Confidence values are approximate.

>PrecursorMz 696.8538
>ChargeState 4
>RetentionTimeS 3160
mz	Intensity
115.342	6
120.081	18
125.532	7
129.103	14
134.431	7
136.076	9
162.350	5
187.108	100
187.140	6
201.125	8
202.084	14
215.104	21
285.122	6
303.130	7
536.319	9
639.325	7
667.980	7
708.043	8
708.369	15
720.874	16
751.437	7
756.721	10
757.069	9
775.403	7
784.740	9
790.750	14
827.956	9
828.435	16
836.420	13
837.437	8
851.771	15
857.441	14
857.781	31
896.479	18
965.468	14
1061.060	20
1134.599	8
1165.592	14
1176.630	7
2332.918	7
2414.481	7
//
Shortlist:
  DVSNTFSELHTIFKSLEQGDFTIR	0.99
Molecular formula: C124H190N32O41
Theoretical neutral mass: 2783.3766 Da
Precursor mass error: +3.4 ppm
Explained intensity: 69%
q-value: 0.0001
Source protein: Methyl-accepting chemotaxis protein (MCP) (MMP0929, Q6LYQ9)
Location: 124-147
Order not shown by the fragments: D1-V2, N4-T5, S7-L9, T11-I12, F13-K14, S15-L16, G19-D20, F21-R24
Explained peaks: 120.081 -> Imm-F, 187.108 -> a2, 201.125 -> SL internal, 202.084 -> SN internal, 215.104 -> b2, 285.122 -> SNT-H2O internal, 303.130 -> SNT internal, 536.319 -> y4, 708.369 -> y6, 720.874 -> y12^2, 756.721 -> y19^3, 827.956 -> y14^2, 828.435 -> y21^3, 836.420 -> y7, 857.441 -> y22^3, 857.781 -> y22^3 M+1, 896.479 -> y15^2, 965.468 -> y8, 1061.060 -> y18^2, 1134.599 -> y19^2, 1165.592 -> y10

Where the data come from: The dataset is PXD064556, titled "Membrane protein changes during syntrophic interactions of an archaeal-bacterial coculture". The study's record names Nitratidesulfovibrio vulgaris str. Hildenborough and Methanococcus maripaludis S2. Recorded for this sample: treatment: monoculture; material: whole cells; medium: CCMA medium, anaerobic, 37 °C; time: stationary phase. The peptides result from digestion with trypsin. The measurements used Orbitrap Exploris 480 as the mass spectrometer and HCD for fragmentation.